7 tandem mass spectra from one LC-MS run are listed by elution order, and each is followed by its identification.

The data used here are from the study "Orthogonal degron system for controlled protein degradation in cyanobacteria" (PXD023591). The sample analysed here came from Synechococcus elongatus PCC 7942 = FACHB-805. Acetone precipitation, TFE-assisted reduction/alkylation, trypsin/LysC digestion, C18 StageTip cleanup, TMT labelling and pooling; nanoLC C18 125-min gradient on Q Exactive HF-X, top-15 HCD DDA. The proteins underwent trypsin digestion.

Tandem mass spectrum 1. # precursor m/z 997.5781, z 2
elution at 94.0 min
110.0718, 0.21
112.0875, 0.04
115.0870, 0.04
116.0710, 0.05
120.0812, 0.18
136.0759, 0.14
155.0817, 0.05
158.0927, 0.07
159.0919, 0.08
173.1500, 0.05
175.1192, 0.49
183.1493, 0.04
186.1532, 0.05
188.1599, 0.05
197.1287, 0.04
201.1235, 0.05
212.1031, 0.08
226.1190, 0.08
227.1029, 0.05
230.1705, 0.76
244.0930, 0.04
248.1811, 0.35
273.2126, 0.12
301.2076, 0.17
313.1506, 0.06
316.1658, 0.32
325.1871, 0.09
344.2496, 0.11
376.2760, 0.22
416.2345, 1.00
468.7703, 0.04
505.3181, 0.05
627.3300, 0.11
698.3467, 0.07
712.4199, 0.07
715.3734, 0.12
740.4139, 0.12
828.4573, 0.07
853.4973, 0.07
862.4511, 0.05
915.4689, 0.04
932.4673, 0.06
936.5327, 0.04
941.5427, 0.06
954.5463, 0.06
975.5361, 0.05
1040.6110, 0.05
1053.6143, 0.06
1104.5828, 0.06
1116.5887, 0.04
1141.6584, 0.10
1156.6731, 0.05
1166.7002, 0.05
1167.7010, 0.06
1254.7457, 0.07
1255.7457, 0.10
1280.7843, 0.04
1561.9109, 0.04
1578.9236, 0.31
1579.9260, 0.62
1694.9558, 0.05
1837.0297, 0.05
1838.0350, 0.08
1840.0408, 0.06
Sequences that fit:
* [+229.1629]-ADPNLLTVILPQSLDR - 99%
Interpreted peaks: 112.0875 immonium R-NH3; 158.0927 y1-NH3+; 175.1192 y1+; 201.1235 internal-TV; 212.1031 internal-PN; 226.1190 internal-PQ; 230.1705 cleaved tag; 273.2126 a1+; 301.2076 b1+; 313.1506 internal-PQS; 325.1871 internal-PNL; 416.2345 b2+; 627.3300 b4+; 698.3467 y6-NH3+; 712.4199 a5+; 715.3734 y6+; 740.4139 b5+; 828.4573 y7+; 853.4973 b6+; 936.5327 b7-H2O+; 941.5427 y8+; 954.5463 b7+; 1040.6110 y9+; 1053.6143 b8+; 1141.6584 y10+; 1166.7002 b9+; 1167.7010 b9+ isotope; 1254.7457 y11+; 1255.7457 y11+ isotope; 1578.9236 y14+

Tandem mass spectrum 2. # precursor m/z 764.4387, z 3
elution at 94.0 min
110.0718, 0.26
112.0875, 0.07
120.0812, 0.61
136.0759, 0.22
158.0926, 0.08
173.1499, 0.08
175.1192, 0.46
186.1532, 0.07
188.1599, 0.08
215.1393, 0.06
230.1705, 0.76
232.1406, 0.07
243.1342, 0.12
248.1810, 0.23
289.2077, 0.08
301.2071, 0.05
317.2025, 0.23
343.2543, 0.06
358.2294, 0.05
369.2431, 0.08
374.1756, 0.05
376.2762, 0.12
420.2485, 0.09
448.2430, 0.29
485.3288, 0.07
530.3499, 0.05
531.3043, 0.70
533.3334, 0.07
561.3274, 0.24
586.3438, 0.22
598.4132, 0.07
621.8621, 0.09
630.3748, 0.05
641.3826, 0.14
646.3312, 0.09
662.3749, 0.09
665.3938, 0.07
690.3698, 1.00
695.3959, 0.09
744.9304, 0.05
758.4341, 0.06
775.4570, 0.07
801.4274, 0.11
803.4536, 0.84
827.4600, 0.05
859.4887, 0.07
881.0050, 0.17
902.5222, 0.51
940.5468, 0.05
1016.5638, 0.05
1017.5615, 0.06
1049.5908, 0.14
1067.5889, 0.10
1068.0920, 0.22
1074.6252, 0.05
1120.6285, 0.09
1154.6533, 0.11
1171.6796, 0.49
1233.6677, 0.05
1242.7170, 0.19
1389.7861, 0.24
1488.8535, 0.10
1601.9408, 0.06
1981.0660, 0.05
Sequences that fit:
* [+229.1629]-SMLELVFAPAK[+229.1629]DWIGR - 99%
Interpreted peaks: 112.0875 immonium R-NH3; 120.0812 immonium F; 158.0926 y1-NH3+; 175.1192 y1+; 215.1393 internal-LE-CO; 230.1705 cleaved tag; 232.1406 y2+; 243.1342 internal-LE; 289.2077 a1+; 317.2025 b1+; 374.1756 internal-MLE; 420.2485 a2+; 448.2430 b2+; 531.3043 y4+; 533.3334 a3+; 561.3274 b3+; 586.3438 y8++; 621.8621 y9++; 641.3826 internal-PAK[+229.1629]D; 646.3312 y5+; 662.3749 a4+; 690.3698 b4+; 695.3959 y10++; 744.9304 y11++; 758.4341 prec-H2O+++; 775.4570 a5+; 803.4536 b5+; 827.4600 internal-PAK[+229.1629]DW; 881.0050 b12++; 902.5222 b6+; 940.5468 internal-PAK[+229.1629]DWI; 1049.5908 b7+; 1074.6252 y7+; 1120.6285 b8+; 1154.6533 y8-NH3+; 1171.6796 y8+; 1242.7170 y9+; 1389.7861 y10+; 1488.8535 y11+; 1601.9408 y12+

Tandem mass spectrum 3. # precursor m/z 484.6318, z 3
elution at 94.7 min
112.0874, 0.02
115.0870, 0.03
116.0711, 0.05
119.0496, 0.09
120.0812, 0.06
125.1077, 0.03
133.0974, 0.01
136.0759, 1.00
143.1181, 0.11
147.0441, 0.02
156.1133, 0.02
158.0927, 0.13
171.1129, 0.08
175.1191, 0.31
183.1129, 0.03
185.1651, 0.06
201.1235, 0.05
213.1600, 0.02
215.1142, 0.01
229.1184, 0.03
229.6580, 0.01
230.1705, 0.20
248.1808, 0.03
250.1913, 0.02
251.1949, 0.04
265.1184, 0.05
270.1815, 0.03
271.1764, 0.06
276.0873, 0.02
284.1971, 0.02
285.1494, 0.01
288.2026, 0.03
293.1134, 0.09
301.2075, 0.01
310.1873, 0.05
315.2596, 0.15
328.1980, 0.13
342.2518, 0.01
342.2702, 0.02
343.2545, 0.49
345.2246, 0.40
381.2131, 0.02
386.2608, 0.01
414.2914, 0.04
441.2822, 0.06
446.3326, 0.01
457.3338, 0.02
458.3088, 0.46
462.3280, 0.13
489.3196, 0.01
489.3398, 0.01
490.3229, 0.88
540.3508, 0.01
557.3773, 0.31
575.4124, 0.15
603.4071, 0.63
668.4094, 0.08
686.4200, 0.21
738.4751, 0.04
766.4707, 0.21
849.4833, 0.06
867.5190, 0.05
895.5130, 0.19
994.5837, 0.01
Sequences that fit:
* [+229.1629]-LFIYEVIGLR - 99%
Interpreted peaks: 112.0874 immonium R-NH3; 120.0812 immonium F; 136.0759 immonium Y; 143.1181 internal-IG-CO; 158.0927 y1-NH3+; 171.1129 internal-IG; 175.1191 y1+; 185.1651 internal-VI-CO; 201.1235 internal-EV-CO; 213.1600 internal-VI; 229.1184 internal-EV; 229.6580 y4++; 230.1705 cleaved tag; 265.1184 internal-YE-CO; 270.1815 internal-VIG; 271.1764 y2-NH3+; 284.1971 internal-IGL; 288.2026 y2+; 293.1134 internal-YE; 315.2596 a1+; 328.1980 y3-NH3+; 343.2545 b1+; 345.2246 y3+; 441.2822 y4-NH3+; 458.3088 y4+; 462.3280 a2+; 490.3229 b2+; 540.3508 y5-NH3+; 557.3773 y5+; 575.4124 a3+; 603.4071 b3+; 668.4094 y6-H2O+; 686.4200 y6+; 738.4751 a4+; 766.4707 b4+; 849.4833 y7+; 867.5190 a5+; 895.5130 b5+; 994.5837 b6+

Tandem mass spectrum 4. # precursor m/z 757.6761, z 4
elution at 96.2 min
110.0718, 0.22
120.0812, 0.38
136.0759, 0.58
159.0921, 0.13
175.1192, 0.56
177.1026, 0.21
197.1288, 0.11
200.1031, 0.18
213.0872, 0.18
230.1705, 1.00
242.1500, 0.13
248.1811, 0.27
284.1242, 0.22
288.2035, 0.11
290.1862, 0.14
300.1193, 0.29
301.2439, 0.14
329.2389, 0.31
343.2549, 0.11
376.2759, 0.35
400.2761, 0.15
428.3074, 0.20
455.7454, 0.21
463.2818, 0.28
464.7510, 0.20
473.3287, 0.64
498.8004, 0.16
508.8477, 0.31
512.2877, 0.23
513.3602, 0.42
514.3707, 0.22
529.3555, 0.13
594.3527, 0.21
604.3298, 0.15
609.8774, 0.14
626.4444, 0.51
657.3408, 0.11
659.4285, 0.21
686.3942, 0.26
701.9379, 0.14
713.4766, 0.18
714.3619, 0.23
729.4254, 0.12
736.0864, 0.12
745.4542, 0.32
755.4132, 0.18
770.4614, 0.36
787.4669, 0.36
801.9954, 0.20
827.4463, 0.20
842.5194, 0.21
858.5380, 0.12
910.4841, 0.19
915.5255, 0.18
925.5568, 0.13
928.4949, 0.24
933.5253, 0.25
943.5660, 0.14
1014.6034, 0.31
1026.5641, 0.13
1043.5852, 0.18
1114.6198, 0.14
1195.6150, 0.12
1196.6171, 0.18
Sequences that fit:
* [+229.1629]-GILISETALAQLQAM[+15.9949]QAQQGTDLLLR - 98%
Interpreted peaks: 175.1192 y1+; 230.1705 cleaved tag; 288.2035 y2+; 400.2761 b2+; 513.3602 b3+; 514.3707 y4+; 626.4444 b4+; 713.4766 b5+; 787.4669 y7+; 842.5194 b6+; 915.5255 y8+; 925.5568 b7-H2O+; 943.5660 b7+; 1014.6034 b8+; 1026.5641 y9-NH3+; 1043.5852 y9+; 1114.6198 y10+

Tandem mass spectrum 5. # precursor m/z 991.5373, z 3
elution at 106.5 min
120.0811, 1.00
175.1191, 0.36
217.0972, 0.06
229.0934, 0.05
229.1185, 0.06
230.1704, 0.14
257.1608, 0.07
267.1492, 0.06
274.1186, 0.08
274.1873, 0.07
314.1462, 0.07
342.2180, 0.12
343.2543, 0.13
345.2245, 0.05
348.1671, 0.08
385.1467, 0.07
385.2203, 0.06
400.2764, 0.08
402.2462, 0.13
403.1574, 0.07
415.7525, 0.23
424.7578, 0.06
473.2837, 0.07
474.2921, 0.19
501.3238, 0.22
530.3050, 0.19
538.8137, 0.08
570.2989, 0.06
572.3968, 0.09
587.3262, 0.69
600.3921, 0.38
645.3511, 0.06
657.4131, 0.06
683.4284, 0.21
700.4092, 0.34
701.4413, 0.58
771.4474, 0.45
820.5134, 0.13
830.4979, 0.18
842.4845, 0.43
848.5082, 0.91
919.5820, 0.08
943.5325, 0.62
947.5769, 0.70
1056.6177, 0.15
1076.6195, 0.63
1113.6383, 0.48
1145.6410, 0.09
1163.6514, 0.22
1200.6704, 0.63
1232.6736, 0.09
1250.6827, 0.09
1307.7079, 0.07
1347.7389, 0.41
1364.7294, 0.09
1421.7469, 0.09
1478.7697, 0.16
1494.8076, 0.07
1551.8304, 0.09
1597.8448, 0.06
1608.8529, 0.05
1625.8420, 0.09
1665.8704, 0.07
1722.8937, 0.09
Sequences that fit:
* [+229.1629]-LGTVTFVESSGGGGFFSGLTAALGGAGAVR - 90%
Interpreted peaks: 120.0811 immonium F; 175.1191 y1+; 229.0934 internal-GGGG; 229.1185 internal-VE; 230.1704 cleaved tag; 257.1608 y2-NH3+; 274.1873 y2+; 343.2543 b1+; 345.2245 y3+; 385.2203 y4-NH3+; 400.2764 b2+; 402.2462 y4+; 473.2837 y5+; 501.3238 b3+; 530.3050 y6+; 570.2989 y7-NH3+; 572.3968 a4+; 587.3262 y7+; 600.3921 b4+; 683.4284 b5-H2O+; 700.4092 y8+; 701.4413 b5+; 771.4474 y9+; 820.5134 a6+; 830.4979 b6-H2O+; 842.4845 y10+; 848.5082 b6+; 919.5820 a7+; 943.5325 y11+; 947.5769 b7+; 1056.6177 y12+; 1076.6195 b8+; 1113.6383 y13+; 1145.6410 b9-H2O+; 1163.6514 b9+; 1200.6704 y14+; 1232.6736 b10-H2O+; 1250.6827 b10+; 1307.7079 b11+; 1347.7389 y15+; 1364.7294 b12+; 1421.7469 b13+; 1478.7697 b14+; 1494.8076 y16+; 1551.8304 y17+; 1597.8448 a15+; 1608.8529 y18+; 1625.8420 b15+; 1665.8704 y19+; 1722.8937 y20+

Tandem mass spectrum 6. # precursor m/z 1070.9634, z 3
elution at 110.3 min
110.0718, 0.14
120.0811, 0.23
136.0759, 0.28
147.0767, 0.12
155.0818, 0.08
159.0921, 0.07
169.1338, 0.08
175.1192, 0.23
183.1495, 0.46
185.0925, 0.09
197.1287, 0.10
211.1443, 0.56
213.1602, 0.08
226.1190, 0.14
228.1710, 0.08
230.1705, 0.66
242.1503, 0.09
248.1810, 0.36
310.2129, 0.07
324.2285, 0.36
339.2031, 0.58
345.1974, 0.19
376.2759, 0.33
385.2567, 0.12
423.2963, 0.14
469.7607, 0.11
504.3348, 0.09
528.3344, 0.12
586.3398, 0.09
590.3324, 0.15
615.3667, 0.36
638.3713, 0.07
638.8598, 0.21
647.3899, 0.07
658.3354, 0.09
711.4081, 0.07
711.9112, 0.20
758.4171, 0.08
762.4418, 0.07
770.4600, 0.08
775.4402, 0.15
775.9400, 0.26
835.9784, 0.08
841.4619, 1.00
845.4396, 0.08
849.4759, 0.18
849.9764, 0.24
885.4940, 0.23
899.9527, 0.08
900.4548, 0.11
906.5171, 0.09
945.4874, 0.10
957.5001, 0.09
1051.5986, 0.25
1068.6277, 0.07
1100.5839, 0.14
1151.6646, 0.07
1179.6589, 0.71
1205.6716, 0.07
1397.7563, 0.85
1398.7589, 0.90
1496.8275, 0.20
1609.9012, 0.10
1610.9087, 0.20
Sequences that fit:
* [+229.1629]-GLQSPEPLQPLLVIVPSLSQPQFQPLR - 90%
Interpreted peaks: 120.0811 immonium F; 175.1192 y1+; 230.1705 cleaved tag; 310.2129 internal-IVP; 324.2285 internal-PLL; 339.2031 internal-PLQ; 385.2567 y3+; 423.2963 internal-PLLV; 528.3344 b3+; 615.3667 b4+; 841.4619 b6+; 885.4940 y7+; 1051.5986 b8+; 1100.5839 y9+; 1151.6646 a9+; 1179.6589 b9+; 1397.7563 y12+; 1398.7589 y12+ isotope; 1496.8275 y13+; 1609.9012 y14+; 1610.9087 y14+ isotope

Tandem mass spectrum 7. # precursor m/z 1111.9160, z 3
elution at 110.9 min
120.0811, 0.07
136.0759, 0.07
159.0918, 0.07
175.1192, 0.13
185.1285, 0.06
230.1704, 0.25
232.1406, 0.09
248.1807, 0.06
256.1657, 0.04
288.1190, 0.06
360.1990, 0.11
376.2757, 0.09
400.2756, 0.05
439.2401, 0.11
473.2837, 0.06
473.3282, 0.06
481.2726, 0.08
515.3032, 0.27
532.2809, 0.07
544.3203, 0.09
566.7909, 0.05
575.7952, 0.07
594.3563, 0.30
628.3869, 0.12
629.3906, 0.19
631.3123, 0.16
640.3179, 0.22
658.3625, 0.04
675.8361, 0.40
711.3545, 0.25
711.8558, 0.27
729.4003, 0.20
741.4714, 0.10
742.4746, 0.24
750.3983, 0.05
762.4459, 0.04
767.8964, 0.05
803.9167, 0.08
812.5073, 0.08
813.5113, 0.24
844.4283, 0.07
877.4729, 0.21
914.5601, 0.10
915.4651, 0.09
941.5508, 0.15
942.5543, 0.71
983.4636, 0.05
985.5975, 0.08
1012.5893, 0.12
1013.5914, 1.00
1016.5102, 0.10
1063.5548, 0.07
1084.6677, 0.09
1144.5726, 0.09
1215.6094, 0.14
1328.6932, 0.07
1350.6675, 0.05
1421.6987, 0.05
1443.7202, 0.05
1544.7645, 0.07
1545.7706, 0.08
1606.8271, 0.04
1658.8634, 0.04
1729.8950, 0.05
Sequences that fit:
* [+229.1629]-HNLPADWSEAAIAALTDLAQTADANAIQGR - 90%
Interpreted peaks: 159.0918 immonium W; 175.1192 y1+; 185.1285 internal-AI; 230.1704 cleaved tag; 232.1406 y2+; 256.1657 internal-AAI; 288.1190 internal-SEA; 360.1990 y3+; 439.2401 b6++; 473.2837 y4+; 481.2726 b2+; 532.2809 b7++; 544.3203 y5+; 566.7909 b8-H2O++; 575.7952 b8++; 594.3563 b3+; 631.3123 b9-H2O++; 640.3179 b9++; 658.3625 y6+; 675.8361 b10++; 711.3545 b11++; 711.8558 b11++ isotope; 729.4003 y7+; 762.4459 b5+; 767.8964 b12++; 844.4283 y8+; 877.4729 b6+; 915.4651 y9+; 1016.5102 y10+; 1063.5548 b7+; 1144.5726 y11+; 1215.6094 y12+; 1328.6932 y13+; 1350.6675 b10+; 1421.6987 b11+; 1443.7202 y14+; 1544.7645 y15+; 1545.7706 y15+ isotope; 1658.8634 b14-H2O+